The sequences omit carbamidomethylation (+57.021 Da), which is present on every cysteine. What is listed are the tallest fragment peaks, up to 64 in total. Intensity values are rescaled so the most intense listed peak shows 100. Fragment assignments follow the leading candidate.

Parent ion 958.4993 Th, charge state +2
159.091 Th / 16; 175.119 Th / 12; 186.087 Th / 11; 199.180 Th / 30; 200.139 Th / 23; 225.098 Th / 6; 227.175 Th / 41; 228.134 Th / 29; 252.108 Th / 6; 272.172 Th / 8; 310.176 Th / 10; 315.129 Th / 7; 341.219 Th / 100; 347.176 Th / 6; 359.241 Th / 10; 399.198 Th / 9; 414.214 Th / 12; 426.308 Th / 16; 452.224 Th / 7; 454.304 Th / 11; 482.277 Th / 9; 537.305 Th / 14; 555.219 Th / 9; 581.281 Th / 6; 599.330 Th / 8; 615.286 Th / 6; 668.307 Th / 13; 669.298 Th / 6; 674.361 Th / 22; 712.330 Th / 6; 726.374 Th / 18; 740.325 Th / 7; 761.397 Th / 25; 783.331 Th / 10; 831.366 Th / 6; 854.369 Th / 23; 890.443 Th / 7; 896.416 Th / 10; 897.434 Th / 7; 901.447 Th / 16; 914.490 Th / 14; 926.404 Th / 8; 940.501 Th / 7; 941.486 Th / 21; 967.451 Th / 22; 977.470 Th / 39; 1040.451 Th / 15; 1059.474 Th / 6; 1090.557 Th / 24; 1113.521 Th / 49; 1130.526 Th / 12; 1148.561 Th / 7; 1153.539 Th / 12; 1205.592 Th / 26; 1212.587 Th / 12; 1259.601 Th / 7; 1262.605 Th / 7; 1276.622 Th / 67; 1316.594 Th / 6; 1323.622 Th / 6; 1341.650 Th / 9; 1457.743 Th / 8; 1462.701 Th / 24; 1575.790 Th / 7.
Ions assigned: none
Plausible peptides: no peptide assigned

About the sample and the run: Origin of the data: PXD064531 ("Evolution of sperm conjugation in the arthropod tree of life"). The digest was prepared with trypsin. Acquisition instrument: Orbitrap Fusion Lumos.